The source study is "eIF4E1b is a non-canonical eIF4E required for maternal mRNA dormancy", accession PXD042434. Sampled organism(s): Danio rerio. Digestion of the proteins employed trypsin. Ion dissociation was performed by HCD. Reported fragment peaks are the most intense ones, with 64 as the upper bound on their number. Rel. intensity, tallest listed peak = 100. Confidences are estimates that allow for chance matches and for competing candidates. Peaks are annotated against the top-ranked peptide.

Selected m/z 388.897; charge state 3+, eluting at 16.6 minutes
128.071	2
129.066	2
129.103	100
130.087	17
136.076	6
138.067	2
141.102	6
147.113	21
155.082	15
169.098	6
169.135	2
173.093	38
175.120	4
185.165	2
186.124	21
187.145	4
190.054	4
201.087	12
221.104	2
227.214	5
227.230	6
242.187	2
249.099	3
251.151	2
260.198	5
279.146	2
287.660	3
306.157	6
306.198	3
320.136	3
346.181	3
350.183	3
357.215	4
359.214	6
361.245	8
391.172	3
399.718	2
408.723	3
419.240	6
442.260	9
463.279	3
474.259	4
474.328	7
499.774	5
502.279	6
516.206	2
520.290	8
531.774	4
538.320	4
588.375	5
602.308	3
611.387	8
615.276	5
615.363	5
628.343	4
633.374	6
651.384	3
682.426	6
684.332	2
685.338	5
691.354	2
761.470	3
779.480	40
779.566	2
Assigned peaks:
147.113 → y(1) +K
260.198 → y(2) +L
361.245 → y(3) +T
474.328 → y(4) +L
611.387 → y(5) +H
306.198 → y(5)++
682.426 → y(6) +A
779.480 → y(7) +P
201.087 → b(2) +AE
691.354 → b(7)
346.181 → b(7)++
129.103 → y(1)-H2O
130.087 → y(1)-NH3
242.187 → y(2)-H2O
761.470 → y(7)-H2O
538.320 → y(10)-H2O++
173.093 → a(2)
306.157 → internal PAH
419.240 → internal PAHL
520.290 → internal PAHLT
633.374 → internal PAHLTL
Rank 1: AEGKPAHLTLK, very strong
Modifications: none | Monoisotopic mass: 1163.6663 Da | Backbone bonds with an ion: 8 of 10 | Protein's organism: Danio rerio | Neutral mass: 1163.669 Da